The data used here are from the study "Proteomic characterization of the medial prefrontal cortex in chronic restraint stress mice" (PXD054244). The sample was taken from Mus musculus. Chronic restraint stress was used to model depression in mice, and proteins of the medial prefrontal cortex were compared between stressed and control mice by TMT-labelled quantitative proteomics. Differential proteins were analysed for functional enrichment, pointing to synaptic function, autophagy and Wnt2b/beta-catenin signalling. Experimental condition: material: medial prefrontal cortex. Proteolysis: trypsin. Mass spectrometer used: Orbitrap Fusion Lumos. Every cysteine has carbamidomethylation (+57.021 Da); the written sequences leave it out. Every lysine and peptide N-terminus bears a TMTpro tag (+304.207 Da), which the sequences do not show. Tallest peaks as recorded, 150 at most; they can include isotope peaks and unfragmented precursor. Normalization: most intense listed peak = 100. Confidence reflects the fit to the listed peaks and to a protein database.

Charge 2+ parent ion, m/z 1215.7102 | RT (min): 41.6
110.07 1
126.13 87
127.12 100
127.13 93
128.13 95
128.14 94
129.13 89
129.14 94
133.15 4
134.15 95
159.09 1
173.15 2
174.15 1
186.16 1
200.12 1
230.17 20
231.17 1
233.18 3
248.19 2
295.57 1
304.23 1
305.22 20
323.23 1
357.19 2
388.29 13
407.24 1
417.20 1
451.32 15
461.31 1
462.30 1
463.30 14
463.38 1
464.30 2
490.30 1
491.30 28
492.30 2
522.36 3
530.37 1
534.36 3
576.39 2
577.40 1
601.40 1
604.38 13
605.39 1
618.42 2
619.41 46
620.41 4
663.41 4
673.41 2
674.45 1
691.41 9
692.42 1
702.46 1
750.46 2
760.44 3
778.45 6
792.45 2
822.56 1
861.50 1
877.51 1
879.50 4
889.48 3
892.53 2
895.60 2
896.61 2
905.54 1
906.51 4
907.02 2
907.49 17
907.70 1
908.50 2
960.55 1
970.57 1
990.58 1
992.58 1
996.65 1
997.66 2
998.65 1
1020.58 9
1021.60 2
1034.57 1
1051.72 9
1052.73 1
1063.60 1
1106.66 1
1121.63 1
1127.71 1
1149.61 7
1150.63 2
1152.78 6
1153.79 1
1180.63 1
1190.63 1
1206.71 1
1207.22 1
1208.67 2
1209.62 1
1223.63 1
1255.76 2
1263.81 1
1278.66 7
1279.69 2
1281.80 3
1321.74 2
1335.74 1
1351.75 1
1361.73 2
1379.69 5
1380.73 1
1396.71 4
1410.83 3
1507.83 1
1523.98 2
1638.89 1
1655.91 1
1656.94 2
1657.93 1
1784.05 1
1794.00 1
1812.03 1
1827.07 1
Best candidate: WLSSEIEETKPAK
Conf.: 99%
PTMs: only the fixed ones
Mass error: +2.9 ppm
Explained intensity: 89%
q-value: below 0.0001
From protein: NADH dehydrogenase [ubiquinone] 1 alpha subcomplex subunit 9, mitochondrial (Ndufa9, Q9DC69)
Protein positions: 361-373
Assigned peaks: 127.12 is reporter ion; 128.13 is reporter ion; 134.15 is reporter ion; 129.14 is reporter ion; 128.14 is reporter ion; 127.13 is reporter ion; 129.13 is reporter ion; 126.13 is reporter ion; 619.41 is y3; 491.30 is b1; 305.22 is tag ion; 907.49 is b5; 451.32 is y1; 463.30 is a1; 604.38 is b2; 1051.72 is y4; 691.41 is b3; 1020.58 is b6; 1149.61 is b7; 1278.66 is b8; 1152.78 is y5; 778.45 is b4; 906.51 is b10²⁺; 620.41 is y3+i; 133.15 is reporter ion; 879.50 is a5; 663.41 is a3; 1410.83 is y7; 534.36 is TK internal; 889.48 is b5-H2O; 1281.80 is y6; 760.44 is b4-H2O; 522.36 is y2; 576.39 is a2; 464.30 is a1+i; 492.30 is b1+i; 908.50 is b5+i; 792.45 is EETK internal; 673.41 is b3-H2O; 692.42 is b3+i; 992.58 is a6; 1812.03 is b10; 601.40 is y3-H2O; 1794.00 is b10-H2O; 1207.22 is p-H2O²⁺+i; 1052.73 is y4+i; 1263.81 is y6-H2O; 577.40 is a2+i; 970.57 is y12²⁺; 1206.71 is p-H2O²⁺; 861.50 is y10-H2O²⁺; 605.39 is b2+i; 159.09 is immonium W; 417.20 is LSSE internal